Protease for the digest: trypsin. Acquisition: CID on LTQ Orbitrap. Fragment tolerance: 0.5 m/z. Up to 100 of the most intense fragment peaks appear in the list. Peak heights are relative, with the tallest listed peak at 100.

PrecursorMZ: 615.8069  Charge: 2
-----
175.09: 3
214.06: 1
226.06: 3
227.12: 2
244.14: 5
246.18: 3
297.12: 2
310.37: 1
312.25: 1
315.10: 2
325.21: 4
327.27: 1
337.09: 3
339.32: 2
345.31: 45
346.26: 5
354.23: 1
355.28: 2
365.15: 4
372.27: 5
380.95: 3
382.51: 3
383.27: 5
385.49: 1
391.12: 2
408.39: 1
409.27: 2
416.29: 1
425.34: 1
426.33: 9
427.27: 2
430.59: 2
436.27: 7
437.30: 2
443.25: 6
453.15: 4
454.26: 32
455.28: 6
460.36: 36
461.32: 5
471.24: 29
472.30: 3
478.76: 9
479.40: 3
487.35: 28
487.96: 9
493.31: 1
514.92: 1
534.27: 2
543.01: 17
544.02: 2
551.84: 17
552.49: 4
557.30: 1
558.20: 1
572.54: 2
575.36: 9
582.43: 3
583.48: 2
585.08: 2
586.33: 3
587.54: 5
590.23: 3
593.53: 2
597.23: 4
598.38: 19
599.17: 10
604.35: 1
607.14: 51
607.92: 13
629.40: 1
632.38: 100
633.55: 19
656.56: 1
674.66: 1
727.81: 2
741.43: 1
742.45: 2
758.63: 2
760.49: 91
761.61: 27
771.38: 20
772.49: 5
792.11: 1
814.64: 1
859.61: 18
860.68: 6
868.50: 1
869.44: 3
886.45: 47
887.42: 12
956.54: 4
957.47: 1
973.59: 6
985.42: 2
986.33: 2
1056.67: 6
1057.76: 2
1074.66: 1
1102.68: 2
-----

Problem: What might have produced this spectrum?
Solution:
#1 GAENVKGDDVAR (prob. 99%)

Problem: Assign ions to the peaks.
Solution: [(632.38, "y6"), (760.49, "y7"), (607.14, "prec-18(2+)"), (886.45, "b9"), (345.31, "y3"), (460.36, "y4"), (454.26, "b5-17"), (471.24, "b5"), (487.35, "y9(2+)"), (761.61, "y7+i"), (771.38, "b8"), (633.55, "y6+i"), (859.61, "y8"), (543.01, "y10-18(2+)"), (551.84, "y10(2+)"), (887.42, "b9+i"), (575.36, "y5"), (973.59, "y9"), (455.28, "b5-17+i"), (1056.67, "b11"), (860.68, "y8+i"), (372.27, "b4"), (461.32, "y4+i"), (587.54, "y11(2+)"), (772.49, "b8+i"), (956.54, "y9-17"), (472.30, "b5+i"), (582.43, "b6-17"), (246.18, "y2"), (380.95, "y7(2+)"), (175.09, "y1"), (869.44, "b9-17"), (355.28, "b4-17"), (742.45, "y7-18"), (1057.76, "b11+i"), (957.47, "y9-17+i")]

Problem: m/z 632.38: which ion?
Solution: That peak, m/z 632.38, is y6: the last 6 residues (GDDVAR), charge 1+.

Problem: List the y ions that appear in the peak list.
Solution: y1, y2, y3, y4, y5, y6, y7, y8, y9, y10 and y11.